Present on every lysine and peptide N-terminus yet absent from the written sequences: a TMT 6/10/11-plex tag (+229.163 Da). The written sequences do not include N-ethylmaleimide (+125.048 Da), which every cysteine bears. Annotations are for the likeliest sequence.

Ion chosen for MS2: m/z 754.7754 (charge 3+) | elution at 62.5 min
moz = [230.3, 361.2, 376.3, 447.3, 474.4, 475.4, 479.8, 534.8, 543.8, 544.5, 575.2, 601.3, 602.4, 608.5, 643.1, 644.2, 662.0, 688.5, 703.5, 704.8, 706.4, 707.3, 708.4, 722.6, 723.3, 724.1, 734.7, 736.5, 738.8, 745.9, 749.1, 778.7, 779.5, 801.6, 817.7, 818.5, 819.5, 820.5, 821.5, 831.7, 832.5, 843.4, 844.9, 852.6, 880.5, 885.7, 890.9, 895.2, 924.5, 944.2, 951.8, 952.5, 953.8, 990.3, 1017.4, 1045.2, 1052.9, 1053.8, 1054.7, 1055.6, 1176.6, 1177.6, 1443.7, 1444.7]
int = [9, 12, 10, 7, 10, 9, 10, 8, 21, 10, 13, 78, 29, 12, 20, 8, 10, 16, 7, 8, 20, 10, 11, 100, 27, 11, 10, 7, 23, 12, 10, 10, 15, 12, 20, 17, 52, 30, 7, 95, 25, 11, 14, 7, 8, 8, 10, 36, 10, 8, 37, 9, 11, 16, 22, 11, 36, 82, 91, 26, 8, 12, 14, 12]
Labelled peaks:
y1 +K 376.3
y2 +A 447.3
y4 +PG 601.3
y5++ +K 479.8
y6++ +Q 543.8
y7++ +E 608.5
y9 +PM 1443.7
y9++ 722.6
y10++ +I 779.5
y11++ +M 844.9
y12++ +T 895.2
y13++ +L 951.8
b1 +M 361.2
b2 +L 474.4
b3 +T 575.2
b4 +M 706.4
b5 +I 819.5
b8 +PME 1176.6
b10++ +QK 831.7
b11++ +P 880.5
b13++ +GA 944.2
b4-H2O 688.5
b5-H2O 801.6
precursor-H2O+++ 749.1
y4 M+1 602.4
b4 M+1 707.3
b5 M+1 820.5
y9 M+1 1444.7
What it could be: {"MLTMIPMEQKPGAK": "very strong, 99%"}
Monoisotopic mass: 2261.2918 Da
Intensity explained: 53%
Bonds covered: 12 of 13
Measured neutral mass: 2261.304 Da
Residues the ladder does not order: P6-M7

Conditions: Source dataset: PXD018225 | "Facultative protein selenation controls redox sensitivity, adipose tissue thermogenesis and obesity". Sample: Mus musculus. Digestion was done with trypsin. MS/MS on LTQ Orbitrap Velos, fragmentation by CID. MS2 resolution: low (0.5 m/z tolerance).